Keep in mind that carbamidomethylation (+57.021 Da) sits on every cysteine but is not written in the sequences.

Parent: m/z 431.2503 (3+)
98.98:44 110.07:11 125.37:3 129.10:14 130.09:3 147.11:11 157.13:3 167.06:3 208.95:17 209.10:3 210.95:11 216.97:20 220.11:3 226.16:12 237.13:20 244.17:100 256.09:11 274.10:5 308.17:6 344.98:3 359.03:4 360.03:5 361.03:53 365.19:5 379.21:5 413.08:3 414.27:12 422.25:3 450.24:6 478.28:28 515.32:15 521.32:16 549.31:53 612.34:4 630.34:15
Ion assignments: 110.07 [imm. H], 129.10 [y1-18], 130.09 [y1-17], 147.11 [y1], 209.10 [internal HA], 226.16 [y2-18], 237.13 [b2], 244.17 [y2], 256.09 [internal DTG-18], 274.10 [internal DTG], 308.17 [b3], 365.19 [b4], 379.21 [internal HAGL], 414.27 [y4], 478.28 [b5], 515.32 [y5], 521.32 [a6], 549.31 [b6], 612.34 [y6-18], 630.34 [y6]
Candidates:
1) VHAGLAIDTGIPK (secure)
Formula: C58H98N16O17 | Cleavages seen: 10 of 12 | Protein's organism: Streptococcus mutans | Neutral mass: 1290.729 Da | Order not shown by the fragments: V1-H2, G10-I11

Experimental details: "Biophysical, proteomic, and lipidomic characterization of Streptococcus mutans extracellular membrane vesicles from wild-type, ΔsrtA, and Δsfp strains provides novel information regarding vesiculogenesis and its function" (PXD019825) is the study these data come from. Organism of origin: Streptococcus mutans serotype C. Proteolysis: trypsin. The instrument in this experiment was Q Exactive HF.